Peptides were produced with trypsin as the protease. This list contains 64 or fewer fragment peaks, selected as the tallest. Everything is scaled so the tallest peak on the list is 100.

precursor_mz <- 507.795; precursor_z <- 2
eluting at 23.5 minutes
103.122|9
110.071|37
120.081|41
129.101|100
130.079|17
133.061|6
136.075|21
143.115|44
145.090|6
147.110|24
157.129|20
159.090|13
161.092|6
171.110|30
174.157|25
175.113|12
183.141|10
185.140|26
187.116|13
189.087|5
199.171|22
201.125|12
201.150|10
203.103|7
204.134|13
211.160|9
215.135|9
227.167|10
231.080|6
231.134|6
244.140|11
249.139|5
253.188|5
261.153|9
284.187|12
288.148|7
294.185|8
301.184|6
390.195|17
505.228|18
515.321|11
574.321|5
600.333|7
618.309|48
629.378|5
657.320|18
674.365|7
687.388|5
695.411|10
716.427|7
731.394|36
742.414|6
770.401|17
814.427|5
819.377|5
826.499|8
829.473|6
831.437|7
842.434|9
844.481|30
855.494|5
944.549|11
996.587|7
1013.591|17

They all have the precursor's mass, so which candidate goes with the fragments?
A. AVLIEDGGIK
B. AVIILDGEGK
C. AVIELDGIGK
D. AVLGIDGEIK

B fits best. The b and y ions that match come to 5 for A, 8 for B, 5 for C and 5 for D.

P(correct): 0.99
Peaks accounted for:
- y1-H2O+, 129.101
- a2+, 143.115
- y1+, 147.110
- b2+, 171.110
- y2+, 204.134
- y4+, 390.195
- y5+, 505.228
- y6+, 618.309
- y7+, 731.394
- y8+, 844.481